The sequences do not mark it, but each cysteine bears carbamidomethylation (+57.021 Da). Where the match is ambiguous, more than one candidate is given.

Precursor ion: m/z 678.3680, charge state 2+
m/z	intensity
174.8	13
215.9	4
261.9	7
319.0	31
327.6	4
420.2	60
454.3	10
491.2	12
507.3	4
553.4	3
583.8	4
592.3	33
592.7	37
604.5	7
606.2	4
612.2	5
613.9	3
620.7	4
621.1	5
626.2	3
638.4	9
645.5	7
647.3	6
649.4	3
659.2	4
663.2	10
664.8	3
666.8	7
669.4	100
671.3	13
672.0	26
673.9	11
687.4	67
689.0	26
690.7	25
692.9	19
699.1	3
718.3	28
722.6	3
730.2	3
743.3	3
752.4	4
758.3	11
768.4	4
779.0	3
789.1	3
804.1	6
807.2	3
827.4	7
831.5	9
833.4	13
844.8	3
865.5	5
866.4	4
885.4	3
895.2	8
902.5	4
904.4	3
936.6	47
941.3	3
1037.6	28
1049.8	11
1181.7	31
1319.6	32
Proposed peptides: {"ATPALALNIATGSR": "99%"}
Modified residues: none
Chemical formula: C58H102N18O19
Theoretical neutral mass: 1354.7569 Da
Share of listed intensity explained: 49%
Bond coverage: 9 of 13
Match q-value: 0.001
Protein match: Aor3: aldehyde ferredoxin oxidoreductase (aor3, K0ND00)
Species: Desulfobacula toluolica
Assigned peaks: 319.0 (y3), 420.2 (y4), 454.3 (b5), 491.2 (y5), 507.3 (b6-18), 592.7 (y12^2+), 604.5 (y6), 638.4 (b7), 669.4 (precursor-18^2+), 718.3 (y7), 752.4 (b8), 831.5 (y8), 865.5 (b9), 885.4 (y9-17), 902.5 (y9), 936.6 (b10), 1037.6 (b11), 1181.7 (b13)

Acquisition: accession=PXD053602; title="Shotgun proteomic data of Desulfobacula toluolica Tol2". Material from Desulfobacula toluolica Tol2 was analysed. The sample: strain: Tol2; material: cells. Proteolytic enzyme: trypsin. Measured on Bruker Daltonics amaZon series. Fragments were measured at unit resolution, so match them within 0.5 m/z.